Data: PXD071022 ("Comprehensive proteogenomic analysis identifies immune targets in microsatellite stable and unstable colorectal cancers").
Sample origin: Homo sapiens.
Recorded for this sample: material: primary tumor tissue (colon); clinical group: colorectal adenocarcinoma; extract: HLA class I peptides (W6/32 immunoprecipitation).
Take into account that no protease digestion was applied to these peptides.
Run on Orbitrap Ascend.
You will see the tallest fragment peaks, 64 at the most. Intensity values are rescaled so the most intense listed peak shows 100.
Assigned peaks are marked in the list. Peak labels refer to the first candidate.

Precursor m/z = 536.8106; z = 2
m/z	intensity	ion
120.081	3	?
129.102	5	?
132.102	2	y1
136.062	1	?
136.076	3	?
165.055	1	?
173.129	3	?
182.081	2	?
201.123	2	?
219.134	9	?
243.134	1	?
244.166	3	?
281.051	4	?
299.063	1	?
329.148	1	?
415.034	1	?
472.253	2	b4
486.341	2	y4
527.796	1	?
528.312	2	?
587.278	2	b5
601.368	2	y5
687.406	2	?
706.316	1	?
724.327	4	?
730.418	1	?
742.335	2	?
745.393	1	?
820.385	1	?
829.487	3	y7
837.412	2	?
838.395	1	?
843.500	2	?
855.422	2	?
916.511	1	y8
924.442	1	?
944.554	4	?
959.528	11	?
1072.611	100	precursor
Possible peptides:
  RSIDDVVRL - probable, 90%
Modified residues: none
Chemical formula: C45H81N15O15
Precursor mass error: +2.8 ppm
Intensity explained: 58%